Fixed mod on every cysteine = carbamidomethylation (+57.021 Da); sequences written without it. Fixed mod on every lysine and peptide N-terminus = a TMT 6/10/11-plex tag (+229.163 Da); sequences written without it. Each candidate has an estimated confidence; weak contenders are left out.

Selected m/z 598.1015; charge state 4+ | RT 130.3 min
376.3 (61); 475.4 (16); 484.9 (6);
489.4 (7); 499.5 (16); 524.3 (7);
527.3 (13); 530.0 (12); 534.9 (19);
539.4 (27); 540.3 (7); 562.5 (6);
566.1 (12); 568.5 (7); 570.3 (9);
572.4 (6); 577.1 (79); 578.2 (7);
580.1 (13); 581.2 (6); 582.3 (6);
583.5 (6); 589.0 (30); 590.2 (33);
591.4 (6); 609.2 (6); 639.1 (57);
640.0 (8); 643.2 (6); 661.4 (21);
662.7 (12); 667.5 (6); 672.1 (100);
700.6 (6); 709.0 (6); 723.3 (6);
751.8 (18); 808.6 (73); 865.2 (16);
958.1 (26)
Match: GHLHLLETSIDGILADVK
Confidence: 99%
Modifications: only the fixed ones
Chemical formula: C102[13C]8H183N25[15N]2O31
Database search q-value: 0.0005
Neutral mass: 2388.377 Da
Residues the ladder does not order: G1-T8, S9-D11
Peak identities: {"y1": 376.3, "y2": 475.4, "b13+++": 539.4, "b8++": 566.1, "y3-H2O": 572.4, "b14+++": 577.1, "y3": 590.2, "y3 isotope": 591.4, "b16+++": 639.1, "y4": 661.4, "b17+++ or y11-H2O++": 672.1, "b11++": 723.3, "b12++": 751.8, "b13++": 808.6, "b14++": 865.2, "b16++": 958.1}

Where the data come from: Species of origin: Homo sapiens. Sample conditions: fraction: 17. Proteins were cut into peptides with trypsin. Instrument: Orbitrap Fusion Lumos; fragmentation: CID. Fragment m/z values are accurate only to about 0.5.